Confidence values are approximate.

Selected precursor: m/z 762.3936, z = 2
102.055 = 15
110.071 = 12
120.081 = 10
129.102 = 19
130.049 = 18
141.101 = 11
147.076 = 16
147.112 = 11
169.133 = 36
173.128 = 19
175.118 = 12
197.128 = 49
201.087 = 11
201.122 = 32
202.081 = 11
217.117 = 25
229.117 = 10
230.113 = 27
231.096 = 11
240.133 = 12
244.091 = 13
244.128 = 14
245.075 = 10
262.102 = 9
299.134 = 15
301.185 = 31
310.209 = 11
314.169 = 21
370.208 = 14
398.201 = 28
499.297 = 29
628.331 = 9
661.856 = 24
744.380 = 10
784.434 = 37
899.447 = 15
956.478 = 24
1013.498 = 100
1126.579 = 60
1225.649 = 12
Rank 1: NSPVIGGN(+0.98)GVEPINR (99%)
Formula: C64H106N20O23
Intensity explained: 64%
Precursor neutral mass: 1522.773 Da
Annotation:
102.055 = 15 = imm(E)
110.071 = 12 = none
120.081 = 10 = none
129.102 = 19 = none
130.049 = 18 = none
141.101 = 11 = none
147.076 = 16 = none
147.112 = 11 = none
169.133 = 36 = internal PV-CO
173.128 = 19 = none
175.118 = 12 = y1+
197.128 = 49 = internal PV
201.087 = 11 = none
201.122 = 32 = internal VE-CO
202.081 = 11 = b2+
217.117 = 25 = none
229.117 = 10 = internal VE
230.113 = 27 = none
231.096 = 11 = none
240.133 = 12 = none
244.091 = 13 = none
244.128 = 14 = none
245.075 = 10 = none
262.102 = 9 = none
299.134 = 15 = b3+
301.185 = 31 = none
310.209 = 11 = internal PVI
314.169 = 21 = none
370.208 = 14 = a4+
398.201 = 28 = b4+
499.297 = 29 = y4+
628.331 = 9 = y5+
661.856 = 24 = y13++
744.380 = 10 = none
784.434 = 37 = y7+
899.447 = 15 = y8+
956.478 = 24 = y9+
1013.498 = 100 = y10+
1126.579 = 60 = y11+
1225.649 = 12 = y12+

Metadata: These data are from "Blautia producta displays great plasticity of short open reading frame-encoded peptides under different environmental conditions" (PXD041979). The biological material was derived from Blautia producta ATCC 27340 = DSM 2950. Conditions of this sample: strain: DSM 2950; genome: CP039126; material: cells; time: exponential phase; medium: YCFA; extract: low-molecular-weight fraction, basic depletion (ACN/TEAB). Proteins were subjected to digestion with trypsin. Method used for fragmentation: HCD.